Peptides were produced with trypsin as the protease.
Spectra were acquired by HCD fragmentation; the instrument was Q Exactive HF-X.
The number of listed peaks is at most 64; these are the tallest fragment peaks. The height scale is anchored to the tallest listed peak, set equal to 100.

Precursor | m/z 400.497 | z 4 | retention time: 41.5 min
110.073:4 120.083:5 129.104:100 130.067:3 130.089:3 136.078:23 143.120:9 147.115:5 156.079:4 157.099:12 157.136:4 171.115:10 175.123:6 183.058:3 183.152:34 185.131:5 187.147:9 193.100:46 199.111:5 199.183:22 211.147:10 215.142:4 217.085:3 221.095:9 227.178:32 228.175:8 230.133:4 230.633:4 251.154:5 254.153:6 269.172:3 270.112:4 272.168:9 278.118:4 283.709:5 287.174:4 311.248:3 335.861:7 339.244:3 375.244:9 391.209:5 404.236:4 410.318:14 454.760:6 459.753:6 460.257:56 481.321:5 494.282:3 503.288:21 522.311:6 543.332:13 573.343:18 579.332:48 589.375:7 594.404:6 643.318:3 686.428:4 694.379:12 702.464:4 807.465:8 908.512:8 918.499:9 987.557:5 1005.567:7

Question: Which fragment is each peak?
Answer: 147.115 is y1+; 694.379 is y5+; 807.465 is y6+; 404.236 is y6++; 908.512 is y7+; 454.760 is y7++; 1005.567 is y8+; 503.288 is y8++; 335.861 is y8+++; 157.099 is b2+; 481.321 is b5+; 594.404 is b6+; 130.089 is y1-NH3+; 987.557 is y8-H2O+; 494.282 is y8-H2O++; 129.104 is a2+; 228.175 is a3+; 339.244 is KPI internal; 136.078 is Y immonium

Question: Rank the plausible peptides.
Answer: GVVKPIPTLYRPMK, 99%

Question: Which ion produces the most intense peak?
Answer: The signal at m/z 129.104 corresponds to a2+, namely the first 2 residues (GV), charge 1+, minus CO.